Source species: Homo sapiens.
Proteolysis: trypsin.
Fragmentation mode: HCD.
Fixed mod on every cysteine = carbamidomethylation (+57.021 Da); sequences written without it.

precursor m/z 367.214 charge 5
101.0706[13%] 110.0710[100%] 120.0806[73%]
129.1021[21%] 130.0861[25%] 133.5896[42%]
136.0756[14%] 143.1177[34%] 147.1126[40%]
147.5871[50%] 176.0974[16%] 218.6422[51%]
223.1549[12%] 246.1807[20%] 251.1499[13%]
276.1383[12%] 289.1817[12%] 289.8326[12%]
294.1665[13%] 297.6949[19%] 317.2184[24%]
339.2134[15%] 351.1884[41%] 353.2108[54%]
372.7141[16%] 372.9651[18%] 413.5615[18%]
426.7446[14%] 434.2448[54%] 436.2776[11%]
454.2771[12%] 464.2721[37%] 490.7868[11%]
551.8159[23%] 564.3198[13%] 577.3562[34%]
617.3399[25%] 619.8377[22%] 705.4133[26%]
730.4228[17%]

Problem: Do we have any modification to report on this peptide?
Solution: Modifications to report: none.

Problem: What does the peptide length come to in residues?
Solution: Number of residues: 15.

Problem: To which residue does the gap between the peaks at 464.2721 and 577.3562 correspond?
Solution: Peak-to-peak difference 113.0841; matches leucine or isoleucine (L/I), residue mass 113.0841.

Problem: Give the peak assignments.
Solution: 101.0706 -> imm(Q), 110.0710 -> imm(H), 120.0806 -> imm(F), 129.1021 -> y1-H2O, 130.0861 -> y1-NH3, 136.0756 -> imm(Y), 147.1126 -> y1, 147.5871 -> b2++, 176.0974 -> b3++, 223.1549 -> internal LH-CO, 246.1807 -> y2, 251.1499 -> internal LH, 289.1817 -> b5++, 289.8326 -> y7+++, 294.1665 -> b2, 317.2184 -> y3, 351.1884 -> b3, 353.2108 -> b6++, 426.7446 -> b7++, 434.2448 -> y7++, 436.2776 -> a4, 454.2771 -> y4, 464.2721 -> b4, 490.7868 -> y8++, 551.8159 -> b9++, 564.3198 -> y9++, 577.3562 -> b5, 617.3399 -> y5, 619.8377 -> y10-NH3++, 705.4133 -> b6, 730.4228 -> y6

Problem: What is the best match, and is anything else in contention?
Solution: {"RHGILQFLHIYHAVK": "near certain, 99%"}